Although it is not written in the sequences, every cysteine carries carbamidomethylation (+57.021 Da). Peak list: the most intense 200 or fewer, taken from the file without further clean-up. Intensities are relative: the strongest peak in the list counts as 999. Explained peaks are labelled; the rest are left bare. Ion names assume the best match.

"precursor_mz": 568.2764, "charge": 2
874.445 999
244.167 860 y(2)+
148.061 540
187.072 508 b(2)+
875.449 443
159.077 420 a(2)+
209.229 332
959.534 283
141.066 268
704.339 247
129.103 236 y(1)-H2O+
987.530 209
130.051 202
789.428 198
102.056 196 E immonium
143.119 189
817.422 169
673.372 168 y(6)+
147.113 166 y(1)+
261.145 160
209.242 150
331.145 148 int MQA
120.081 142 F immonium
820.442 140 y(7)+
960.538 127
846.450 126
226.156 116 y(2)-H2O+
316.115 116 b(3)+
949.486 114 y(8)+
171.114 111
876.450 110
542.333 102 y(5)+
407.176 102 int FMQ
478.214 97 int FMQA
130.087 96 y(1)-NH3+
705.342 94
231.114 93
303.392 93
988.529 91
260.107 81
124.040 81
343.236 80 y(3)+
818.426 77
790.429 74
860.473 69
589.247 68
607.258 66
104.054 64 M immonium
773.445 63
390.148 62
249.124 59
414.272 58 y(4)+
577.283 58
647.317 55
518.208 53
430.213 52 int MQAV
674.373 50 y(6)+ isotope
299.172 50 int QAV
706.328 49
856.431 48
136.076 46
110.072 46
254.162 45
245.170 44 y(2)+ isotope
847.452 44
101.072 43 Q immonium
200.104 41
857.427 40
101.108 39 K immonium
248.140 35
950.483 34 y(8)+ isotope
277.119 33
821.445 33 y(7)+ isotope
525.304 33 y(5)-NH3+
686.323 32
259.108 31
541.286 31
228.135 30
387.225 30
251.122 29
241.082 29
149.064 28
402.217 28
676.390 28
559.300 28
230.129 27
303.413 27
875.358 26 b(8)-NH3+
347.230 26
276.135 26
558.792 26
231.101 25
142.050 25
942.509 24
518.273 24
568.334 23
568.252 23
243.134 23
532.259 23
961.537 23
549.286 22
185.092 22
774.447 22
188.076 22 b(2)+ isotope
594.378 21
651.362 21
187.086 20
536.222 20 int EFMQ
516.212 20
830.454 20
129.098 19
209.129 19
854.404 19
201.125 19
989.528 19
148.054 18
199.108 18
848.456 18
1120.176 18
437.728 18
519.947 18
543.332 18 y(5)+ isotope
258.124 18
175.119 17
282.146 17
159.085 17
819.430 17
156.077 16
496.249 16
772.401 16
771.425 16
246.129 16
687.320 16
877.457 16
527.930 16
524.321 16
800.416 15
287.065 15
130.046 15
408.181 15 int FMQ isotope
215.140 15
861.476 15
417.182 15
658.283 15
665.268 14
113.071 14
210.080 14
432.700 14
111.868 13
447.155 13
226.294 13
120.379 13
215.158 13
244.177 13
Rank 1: GEEFMQAVPK - confident
Modifications: none
Chemical formula: C50H78N12O16S
Calculated mass: 1134.5379 Da
Precursor error: +0.3 ppm
Bonds covered: 8 of 9
Protein's organism: Drosophila melanogaster
Neutral mass: 1134.538 Da
Order not fixed by the main ion series: G1-E2

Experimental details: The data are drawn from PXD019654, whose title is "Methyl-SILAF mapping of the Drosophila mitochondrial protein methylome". Sample origin: Drosophila melanogaster. Proteins were digested with trypsin. Fragmented using HCD.